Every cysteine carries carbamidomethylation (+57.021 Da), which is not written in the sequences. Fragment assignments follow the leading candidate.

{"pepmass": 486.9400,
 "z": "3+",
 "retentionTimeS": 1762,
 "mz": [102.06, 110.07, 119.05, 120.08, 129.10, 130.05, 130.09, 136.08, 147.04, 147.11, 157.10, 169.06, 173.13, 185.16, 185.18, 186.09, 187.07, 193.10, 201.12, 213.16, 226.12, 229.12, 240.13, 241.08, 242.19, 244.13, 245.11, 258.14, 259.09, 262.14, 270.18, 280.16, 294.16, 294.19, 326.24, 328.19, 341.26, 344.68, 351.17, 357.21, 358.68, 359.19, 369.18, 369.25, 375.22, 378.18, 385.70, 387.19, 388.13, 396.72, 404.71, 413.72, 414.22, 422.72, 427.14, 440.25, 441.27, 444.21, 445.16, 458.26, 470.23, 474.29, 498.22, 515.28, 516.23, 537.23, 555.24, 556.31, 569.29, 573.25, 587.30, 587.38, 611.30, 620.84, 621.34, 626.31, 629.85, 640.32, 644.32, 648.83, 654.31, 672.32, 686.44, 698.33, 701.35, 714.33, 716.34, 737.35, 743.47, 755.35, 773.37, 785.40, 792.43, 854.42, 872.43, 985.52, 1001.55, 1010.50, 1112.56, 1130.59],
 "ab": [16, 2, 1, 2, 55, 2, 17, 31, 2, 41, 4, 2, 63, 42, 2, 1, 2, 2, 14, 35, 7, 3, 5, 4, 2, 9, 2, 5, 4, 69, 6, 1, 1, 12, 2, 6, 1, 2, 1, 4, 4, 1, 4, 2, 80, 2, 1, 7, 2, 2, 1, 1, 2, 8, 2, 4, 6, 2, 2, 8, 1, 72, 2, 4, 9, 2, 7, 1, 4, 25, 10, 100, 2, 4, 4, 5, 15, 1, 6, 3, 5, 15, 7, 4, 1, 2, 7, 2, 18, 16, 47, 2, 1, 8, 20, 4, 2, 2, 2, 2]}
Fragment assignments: y5 at 587.38, y3 at 375.22, y4 at 474.29, y2 at 262.14, a2 at 173.13, y1-H2O at 129.10, b7 at 773.37, VL-CO internal at 185.16, y1 at 147.11, VL internal at 213.16, b8 at 872.43, y7 at 743.47, y1-NH3 at 130.09, imm E at 102.06, b7-H2O at 755.35, y11^2+ at 629.85, b2 at 201.12, y5^2+ at 294.19, b5 at 587.30, y2-H2O at 244.13, KEEE internal at 516.23, b4 at 458.26, b8-H2O at 854.42, y6 at 686.44, b7^2+ at 387.19, b6 at 716.34, VLD internal at 328.19, LVLD internal at 441.27, GVL internal at 270.18, KE internal at 258.14, KE-H2O internal at 240.13, b4-H2O at 440.25, y11-NH3^2+ at 621.34, b6-H2O at 698.33, y11-H2O^2+ at 620.84, b5-H2O at 569.29, y3-H2O at 357.21, b9 at 985.52, EE internal at 259.09, b6^2+ at 358.68, GV internal at 157.10, EE-H2O internal at 241.08, LD internal at 229.12, y10 at 1130.59, EEEG internal at 445.16, y2-NH3 at 245.11, GVLV internal at 369.25, LVL internal at 326.24, EG internal at 187.07, LK internal at 242.19, y9 at 1001.55, b7-H2O^2+ at 378.18, EG-H2O internal at 169.06
Peptide matches: {"SLKEEEGVLVLDK": 0.99}
Modified residues: none
Formula: C64H111N15O23
Backbone bonds with an ion: 11 of 12
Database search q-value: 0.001
Protein: Protein disulfide-isomerase (NEZAVI_LOCUS9495, A0A9P0HDX3)
Organism: Nezara viridula
Measured neutral mass: 1457.798 Da

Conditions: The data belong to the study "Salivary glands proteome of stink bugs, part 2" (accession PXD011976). The sample analysed here came from Nezara viridula. The sample: material: salivary glands; sex and stage: mature female; extract: soluble protein extract, trypsin digest. Protease used: trypsin. Which instrument? Q Exactive Plus.